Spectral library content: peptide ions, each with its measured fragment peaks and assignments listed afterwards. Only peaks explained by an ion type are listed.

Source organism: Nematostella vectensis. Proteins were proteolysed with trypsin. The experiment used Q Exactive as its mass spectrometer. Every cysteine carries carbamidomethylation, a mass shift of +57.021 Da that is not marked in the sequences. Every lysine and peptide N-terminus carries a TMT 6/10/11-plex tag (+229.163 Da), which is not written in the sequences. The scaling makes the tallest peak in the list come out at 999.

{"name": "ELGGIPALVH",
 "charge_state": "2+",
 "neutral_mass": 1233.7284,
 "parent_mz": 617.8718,
 "ms2": [[102.055, 14, "imm. E"], [110.071, 494, "imm. H"], [141.102, 32, "internal PA-28"], [156.076, 999, "y1"], [169.096, 104, "internal PA"], [230.169, 88, "whole tag"], [237.134, 57, "y2-18"], [255.144, 167, "y2"], [282.180, 77, "internal IPA"], [325.186, 10, "internal GGIP"], [331.217, 26, "a1"], [350.214, 26, "y3-18"], [359.211, 75, "b1"], [368.228, 16, "y3"], [381.247, 18, "internal PALV"], [444.299, 13, "a2"], [472.295, 48, "b2"], [529.316, 46, "b3"], [536.321, 23, "y5"], [558.343, 21, "a4"], [586.338, 306, "b4"], [671.426, 216, "a5"], [699.421, 641, "b5"], [796.473, 39, "b6"], [839.515, 49, "a7"], [867.510, 353, "b7"], [952.601, 32, "a8"], [980.593, 152, "b8"], [1079.665, 29, "b9"]]}
ID confidence: very strong

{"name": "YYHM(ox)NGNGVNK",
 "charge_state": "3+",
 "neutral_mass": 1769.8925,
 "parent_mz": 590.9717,
 "ms2": [[110.071, 815, "imm. H"], [136.075, 32, "imm. Y"], [172.071, 38, "internal NG"], [230.169, 568, "whole tag"], [262.085, 42, "internal M(ox)N"], [365.237, 73, "a1"], [376.274, 294, "y1"], [393.232, 244, "b1"], [473.290, 108, "y2-17"], [490.317, 783, "y2"], [528.300, 128, "a2"], [556.295, 660, "b2"], [646.406, 324, "y4"], [665.358, 617, "a3"], [693.353, 999, "b3"], [743.422, 32, "y5-17"], [760.448, 78, "y5"], [776.390, 211, "b4-64"], [800.441, 50, "y6-17"], [817.469, 114, "y6"], [840.387, 142, "b4"], [890.432, 134, "b5-64"], [914.485, 65, "y7-17"], [926.437, 48, "a5"], [931.512, 70, "y7"], [947.454, 156, "b6-64"], [954.430, 71, "b5"], [1011.453, 72, "b6"], [1061.495, 92, "b7-64"], [1108.469, 44, "b7-17"], [1118.517, 166, "b8-64"], [1125.496, 71, "b7"], [1182.514, 49, "b8"]]}
ID confidence: very strong